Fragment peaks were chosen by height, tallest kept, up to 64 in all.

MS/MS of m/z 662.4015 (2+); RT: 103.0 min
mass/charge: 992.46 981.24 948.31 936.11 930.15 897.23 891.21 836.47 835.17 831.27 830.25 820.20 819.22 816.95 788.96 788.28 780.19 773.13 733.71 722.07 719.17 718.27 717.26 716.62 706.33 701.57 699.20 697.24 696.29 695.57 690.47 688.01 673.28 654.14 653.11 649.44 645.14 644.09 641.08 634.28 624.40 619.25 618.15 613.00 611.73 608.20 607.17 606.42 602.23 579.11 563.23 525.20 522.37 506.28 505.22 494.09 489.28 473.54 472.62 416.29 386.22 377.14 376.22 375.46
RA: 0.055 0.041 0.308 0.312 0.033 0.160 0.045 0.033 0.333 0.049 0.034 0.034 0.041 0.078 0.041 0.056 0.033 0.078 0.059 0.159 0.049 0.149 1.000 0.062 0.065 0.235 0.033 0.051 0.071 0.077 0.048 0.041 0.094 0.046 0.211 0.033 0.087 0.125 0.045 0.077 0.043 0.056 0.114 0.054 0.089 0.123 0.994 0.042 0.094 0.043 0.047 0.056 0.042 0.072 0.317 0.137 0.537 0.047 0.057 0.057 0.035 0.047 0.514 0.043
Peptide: [TMT6plex]-IC[Trioxidation]LDILK[TMT6plex]
Chance of being right: 55%
Alternatives: [TMT6plex]-LC[Trioxidation]LDLLK[TMT6plex], 35%
Precursor neutral mass: 1322.788 Da
Fragment ions for the leading candidate: 376.22 (y1 +K[TMT6plex]), 489.28 (y2 +L), 602.23 (y3 +I), 717.26 (y4 +D), 494.09 (b2 +[TMT6plex]-IC[Trioxidation]), 607.17 (b3 +L), 722.07 (b4 +D), 835.17 (b5 +I), 948.31 (b6 +L), 699.20 (y4-H2O), 579.11 (a3), 653.11 (precursor-H2O^2), 377.14 (y1+i), 608.20 (b3+i), 718.27 (y4+i)

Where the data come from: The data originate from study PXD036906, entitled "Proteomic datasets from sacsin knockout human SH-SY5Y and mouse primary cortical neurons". The material is from Mus musculus. For digestion, trypsin was used. Peptide fragmentation: CID. Fragment m/z values are accurate only to about 0.5.